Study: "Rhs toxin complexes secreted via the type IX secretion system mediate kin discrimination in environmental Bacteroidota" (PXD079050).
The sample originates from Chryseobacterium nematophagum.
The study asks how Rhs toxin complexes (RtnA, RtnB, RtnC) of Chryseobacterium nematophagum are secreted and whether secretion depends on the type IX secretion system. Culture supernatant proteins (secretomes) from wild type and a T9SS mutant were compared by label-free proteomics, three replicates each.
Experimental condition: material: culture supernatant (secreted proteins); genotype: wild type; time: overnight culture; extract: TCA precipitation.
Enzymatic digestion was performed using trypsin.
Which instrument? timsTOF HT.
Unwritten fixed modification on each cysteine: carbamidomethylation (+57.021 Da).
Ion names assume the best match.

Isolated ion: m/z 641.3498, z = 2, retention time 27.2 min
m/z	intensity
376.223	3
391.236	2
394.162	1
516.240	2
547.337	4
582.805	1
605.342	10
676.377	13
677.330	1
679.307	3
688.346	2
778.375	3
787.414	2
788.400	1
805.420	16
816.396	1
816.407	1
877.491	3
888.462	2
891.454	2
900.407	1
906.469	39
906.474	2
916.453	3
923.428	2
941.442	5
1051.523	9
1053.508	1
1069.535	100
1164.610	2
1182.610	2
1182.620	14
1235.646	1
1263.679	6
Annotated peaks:
391.236	y3
547.337	y4
676.377	y5
805.420	y6
906.469	y7
1069.535	y8
1182.620	y9
376.223	b3
891.454	b7
787.414	y6-H2O
788.400	y6-NH3
888.462	y7-H2O
1051.523	y8-H2O
1164.610	y9-H2O
582.805	y9-H2O++
394.162	internal YTE
516.240	internal TEQ[Deamidated]R
Call: VIYTEQ[Deamidated]RPFK
Assignment confidence: 0.99
Not ruled out: nothing close
Modified residues: deamidation on Q6; Precursor mass error: +6.7 ppm; Explained intensity: 82%; Bonds covered: 7 of 9; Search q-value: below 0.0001; From protein: T9SS C-terminal target domain-containing protein (D1632_14110, A0A3M7L9R1); Protein positions: 586-595; Residues whose order the peaks leave open: P8-K10